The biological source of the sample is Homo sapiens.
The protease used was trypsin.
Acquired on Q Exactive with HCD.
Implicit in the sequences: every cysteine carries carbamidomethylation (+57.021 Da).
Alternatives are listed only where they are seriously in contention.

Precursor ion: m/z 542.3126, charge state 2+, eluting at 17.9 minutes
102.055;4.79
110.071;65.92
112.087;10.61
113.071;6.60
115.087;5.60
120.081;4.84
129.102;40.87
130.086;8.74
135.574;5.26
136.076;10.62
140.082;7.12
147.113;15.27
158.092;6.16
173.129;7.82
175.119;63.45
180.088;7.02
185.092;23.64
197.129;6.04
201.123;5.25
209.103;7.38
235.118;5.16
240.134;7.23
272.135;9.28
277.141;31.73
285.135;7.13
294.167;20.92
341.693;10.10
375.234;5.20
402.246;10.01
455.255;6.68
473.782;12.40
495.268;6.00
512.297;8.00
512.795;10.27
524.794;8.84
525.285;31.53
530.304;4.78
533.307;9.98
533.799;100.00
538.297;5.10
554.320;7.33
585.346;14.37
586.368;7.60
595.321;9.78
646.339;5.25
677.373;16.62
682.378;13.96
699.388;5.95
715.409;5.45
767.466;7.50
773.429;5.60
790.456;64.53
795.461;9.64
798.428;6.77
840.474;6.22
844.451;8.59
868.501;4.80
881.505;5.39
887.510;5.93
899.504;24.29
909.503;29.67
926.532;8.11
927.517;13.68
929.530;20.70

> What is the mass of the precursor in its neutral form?
Using (m/z − 1.00728) × 2, the mass is 1082.611 Da.

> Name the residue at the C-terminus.
Arginine, written R.

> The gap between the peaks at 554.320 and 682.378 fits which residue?
The match is glutamine (Q): gap 128.058, residue mass 128.059.

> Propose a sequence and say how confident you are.
HRLFQLNR
Probability: 99%
Alternative assignments: n/a

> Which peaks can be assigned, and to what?
533.799 → prec-17^2+
110.071 → immonium H
790.456 → y6
175.119 → y1
277.141 → b2-17
909.503 → b7
294.167 → b2
929.530 → y7-17
677.373 → y5
682.378 → b5
473.782 → y7^2+
112.087 → immonium R-17
341.693 → b5^2+
402.246 → y3
533.307 → prec-18^2+
795.461 → b6
272.135 → y2-17
512.297 → y4-18
767.466 → a6
554.320 → b4
455.255 → b7^2+
158.092 → y1-17
773.429 → y6-17
881.505 → a7
120.081 → immonium F
530.304 → y4

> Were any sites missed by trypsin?
1 found, after R2.

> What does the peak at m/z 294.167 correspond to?
The ion at m/z 294.167 is b2, corresponding to the first 2 residues (HR), charge 1+.